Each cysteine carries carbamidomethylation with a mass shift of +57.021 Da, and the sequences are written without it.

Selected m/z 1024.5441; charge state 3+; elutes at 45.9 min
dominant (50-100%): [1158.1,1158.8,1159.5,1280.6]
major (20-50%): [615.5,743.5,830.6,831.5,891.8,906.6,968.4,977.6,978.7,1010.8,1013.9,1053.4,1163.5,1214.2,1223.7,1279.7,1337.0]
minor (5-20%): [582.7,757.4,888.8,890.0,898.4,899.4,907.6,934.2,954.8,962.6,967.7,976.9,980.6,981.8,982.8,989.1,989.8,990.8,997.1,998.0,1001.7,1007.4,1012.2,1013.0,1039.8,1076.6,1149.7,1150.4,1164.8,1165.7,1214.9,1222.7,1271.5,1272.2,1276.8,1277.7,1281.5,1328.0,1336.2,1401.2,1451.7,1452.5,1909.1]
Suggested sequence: AVTELNEPLSNEDRNLLSVAYKNVVGAR
Probability correct: 99%
Modifications: none; Formula: C132H219N39O45; Explained intensity: 42%; Protein: 14-3-3 protein eta (Ywhah, P68510); Location: 29-56; Species: Mus musculus; Precursor neutral mass: 3070.610 Da
Fragment annotation: [(582.7, "y11(2+)"), (615.5, "y6"), (743.5, "y7"), (757.4, "b7"), (830.6, "y15(2+)"), (898.4, "b16(2+)"), (906.6, "y8"), (907.6, "y8 M+1"), (934.2, "y25(3+)"), (967.7, "b9"), (977.6, "y9"), (978.7, "y9 M+1"), (1053.4, "y19(2+)"), (1076.6, "y10"), (1158.1, "y21(2+)"), (1222.7, "y22(2+)"), (1276.8, "y12"), (1277.7, "y12 M+1"), (1279.7, "y23(2+) or b12-18"), (1280.6, "b12-17"), (1281.5, "b12-17 M+1"), (1328.0, "y24-17(2+)"), (1401.2, "y25(2+)"), (1451.7, "y26(2+)"), (1909.1, "b17")]

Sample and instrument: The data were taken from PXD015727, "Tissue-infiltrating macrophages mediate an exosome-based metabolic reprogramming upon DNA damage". In terms of species, the sample is from Mus musculus. Recorded for this sample: run type: fraction series; material: bone marrow-derived macrophage conditioned medium; medium: serum-free medium; time: 24 hours culture; extract: SDS-PAGE gel slices, in-gel trypsin digest. Cleaved with trypsin. MS instrument: LTQ Orbitrap. Fragment m/z values are accurate only to about 0.5.